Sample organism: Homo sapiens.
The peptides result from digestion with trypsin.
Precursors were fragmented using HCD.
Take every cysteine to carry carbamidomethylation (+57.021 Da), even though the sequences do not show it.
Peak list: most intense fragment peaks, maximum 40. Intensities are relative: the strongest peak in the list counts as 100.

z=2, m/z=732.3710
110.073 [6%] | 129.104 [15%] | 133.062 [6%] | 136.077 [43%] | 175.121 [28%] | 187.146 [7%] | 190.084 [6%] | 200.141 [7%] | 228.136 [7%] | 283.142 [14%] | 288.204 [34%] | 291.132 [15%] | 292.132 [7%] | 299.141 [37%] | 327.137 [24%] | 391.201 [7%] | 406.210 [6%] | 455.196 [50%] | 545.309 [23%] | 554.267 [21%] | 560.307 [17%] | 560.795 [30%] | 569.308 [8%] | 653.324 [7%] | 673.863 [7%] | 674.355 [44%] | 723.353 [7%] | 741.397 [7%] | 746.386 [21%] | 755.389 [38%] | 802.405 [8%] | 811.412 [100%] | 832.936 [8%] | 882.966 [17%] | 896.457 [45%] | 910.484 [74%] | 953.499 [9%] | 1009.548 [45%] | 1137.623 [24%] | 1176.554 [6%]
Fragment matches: [(110.073, "imm(H)"), (136.077, "imm(Y)"), (175.121, "y1"), (200.141, "int QV-CO"), (228.136, "int QV"), (288.204, "y2"), (292.132, "int YQ"), (299.141, "a2"), (327.137, "b2"), (391.201, "int YQV"), (406.210, "y7 2+"), (455.196, "b3"), (545.309, "y5"), (554.267, "b4"), (560.307, "y10-H2O 2+"), (560.795, "y10-NH3 2+"), (569.308, "y10 2+"), (674.355, "y6"), (811.412, "y7"), (910.484, "y8"), (1009.548, "y9"), (1137.623, "y10"), (1176.554, "b10")]
Putative peptide: YYQVVHEGAELR
Est. probability: 99%
Chemical formula: C66H98N18O20
Matched intensity: 73%
Bonds covered: 8 of 11
From protein: Tubulin monoglycylase TTLL3 (TTLL3, Q9Y4R7)
Residues: 237-248
Observed mass: 1462.727 Da
Order not fixed by the main ion series: G8-E10